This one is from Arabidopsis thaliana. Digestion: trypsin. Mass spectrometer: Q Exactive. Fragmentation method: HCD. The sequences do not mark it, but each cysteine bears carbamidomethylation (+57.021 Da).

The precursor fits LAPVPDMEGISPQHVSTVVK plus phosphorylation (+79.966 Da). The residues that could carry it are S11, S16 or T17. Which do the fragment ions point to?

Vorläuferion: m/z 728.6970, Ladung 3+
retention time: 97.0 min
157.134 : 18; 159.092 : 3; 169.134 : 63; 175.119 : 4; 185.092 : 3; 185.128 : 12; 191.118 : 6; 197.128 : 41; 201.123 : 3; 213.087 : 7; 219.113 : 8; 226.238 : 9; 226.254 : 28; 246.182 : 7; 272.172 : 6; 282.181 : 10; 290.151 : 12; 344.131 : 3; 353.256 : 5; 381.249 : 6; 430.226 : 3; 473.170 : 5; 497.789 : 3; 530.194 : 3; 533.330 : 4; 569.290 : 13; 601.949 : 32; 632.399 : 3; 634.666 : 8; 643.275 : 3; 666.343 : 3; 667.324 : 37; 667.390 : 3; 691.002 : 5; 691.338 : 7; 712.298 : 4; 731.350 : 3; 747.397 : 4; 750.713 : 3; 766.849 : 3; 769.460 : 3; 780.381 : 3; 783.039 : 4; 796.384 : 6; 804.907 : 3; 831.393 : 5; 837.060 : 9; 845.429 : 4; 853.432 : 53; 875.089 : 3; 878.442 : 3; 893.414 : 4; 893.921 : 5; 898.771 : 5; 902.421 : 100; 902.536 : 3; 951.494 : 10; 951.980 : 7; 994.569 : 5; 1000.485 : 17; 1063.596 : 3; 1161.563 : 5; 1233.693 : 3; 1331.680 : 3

S11 bears the modification, and the peptide is LAPVPDMEGIS(+79.97)PQHVSTVVK. The site that agrees with y_5 at 533.330, y_6 at 632.399 and y_9 at 994.569 is S11 and not S16. ion(s): y_5 at 533.330, y_6 at 632.399 and y_9 at 994.569 | fits: S11 | does not fit: T17.

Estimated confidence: secure
Matched peaks: {"a_2": 157.134, "int PV-CO": 169.134, "int PD-CO": 185.092, "b_2": 185.128, "int PV": 197.128, "int TV": 201.123, "int PD": 213.087, "y_2": 246.182, "b_3": 282.181, "int PDM": 344.131, "a_4": 353.256, "b_4": 381.249, "int PDME": 473.170, "y_9(2+)": 497.789, "int PDMEG": 530.194, "y_5": 533.330, "y_6": 632.399, "int PDMEGI": 643.275, "y_12(2+)": 666.343, "y_18(3+)": 667.324, "y_19(3+)": 691.002, "y_19(3+) isotope": 691.338, "y_14-H3PO4(2+)": 747.397, "y_7": 769.460, "y_14(2+)": 796.384, "y_15-H3PO4(2+)": 804.907, "y_16-H3PO4(2+)": 853.432, "y_16-H2O(2+)": 893.414, "y_16-NH3(2+)": 893.921, "y_16(2+)": 902.421, "y_18-H3PO4(2+)": 951.494, "y_9": 994.569, "y_18(2+)": 1000.485, "y_10-H3PO4": 1063.596, "y_10": 1161.563, "y_12-H3PO4": 1233.693, "y_12": 1331.680}